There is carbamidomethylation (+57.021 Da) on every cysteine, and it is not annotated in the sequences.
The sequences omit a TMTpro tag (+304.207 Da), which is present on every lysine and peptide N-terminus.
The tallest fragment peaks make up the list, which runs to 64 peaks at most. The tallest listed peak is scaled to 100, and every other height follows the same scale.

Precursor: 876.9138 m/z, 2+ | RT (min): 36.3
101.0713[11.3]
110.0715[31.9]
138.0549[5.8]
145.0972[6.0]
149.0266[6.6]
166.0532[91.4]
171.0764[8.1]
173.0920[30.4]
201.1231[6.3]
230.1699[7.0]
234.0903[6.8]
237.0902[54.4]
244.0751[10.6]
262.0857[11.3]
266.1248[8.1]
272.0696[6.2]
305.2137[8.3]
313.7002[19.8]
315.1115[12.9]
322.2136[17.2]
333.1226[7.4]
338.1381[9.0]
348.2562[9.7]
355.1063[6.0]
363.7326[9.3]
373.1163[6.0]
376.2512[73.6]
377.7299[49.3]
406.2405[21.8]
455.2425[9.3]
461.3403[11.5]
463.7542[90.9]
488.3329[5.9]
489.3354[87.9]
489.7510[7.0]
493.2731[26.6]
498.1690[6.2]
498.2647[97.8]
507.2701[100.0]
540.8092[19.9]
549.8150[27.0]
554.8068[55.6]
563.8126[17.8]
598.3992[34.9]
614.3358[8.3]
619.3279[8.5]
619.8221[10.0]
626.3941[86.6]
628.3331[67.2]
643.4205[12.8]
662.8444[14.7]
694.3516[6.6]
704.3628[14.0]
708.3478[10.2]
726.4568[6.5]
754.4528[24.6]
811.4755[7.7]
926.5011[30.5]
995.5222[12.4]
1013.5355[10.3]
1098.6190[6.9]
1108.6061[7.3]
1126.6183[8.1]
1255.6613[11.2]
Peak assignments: y1 at 166.0532 | y2 at 237.0902 | y3 at 338.1381 | y4 at 498.1690 | b1 at 376.2512 | b2 at 489.3354 | b3 at 626.3941 | b4 at 754.4528 | b5 at 811.4755 | b6 at 926.5011 | b6^2 at 463.7542 | b7 at 1013.5355 | b7^2 at 507.2701 | b8 at 1126.6183 | b8^2 at 563.8126 | b9 at 1255.6613 | b9^2 at 628.3331 | b10^2 at 708.3478 | y2-64 at 173.0920 | b6-17^2 at 455.2425 | b7-18 at 995.5222 | b7-18^2 at 498.2647 | b8-18 at 1108.6061 | b8-18^2 at 554.8068 | b9-18^2 at 619.3279 | b9-17^2 at 619.8221 | a1 at 348.2562 | a2 at 461.3403 | a3 at 598.3992 | a4 at 726.4568 | a8 at 1098.6190 | internal SL at 201.1231 | internal CT-28 at 234.0903 | internal CT-18 at 244.0751 | internal CT at 262.0857 | internal HQ at 266.1248 | internal CTA-18 at 315.1115 | internal CTA at 333.1226 | imm. Q at 101.0713 | imm. H at 110.0715 | cleaved tag at 305.2137
Proposed peptide: ALHQGDSLECTAM(ox)
Chance of being right: 99%
Mods: oxidation on M13; Chemical formula: C65[13C]7H118N18[15N]2O26S2; Monoisotopic mass: 1751.8143 Da; Mass error: -0.7 ppm; Matched intensity: 79%; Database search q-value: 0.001; Neutral mass: 1751.813 Da; Residues the ladder does not order: none

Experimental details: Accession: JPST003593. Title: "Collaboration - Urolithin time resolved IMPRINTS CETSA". The sample was taken from Homo sapiens. The sample: strain: HEK293; material: cells; fraction: 2. Cleavage enzyme: trypsin. Instrument used: Q Exactive. Fragmentation used: HCD.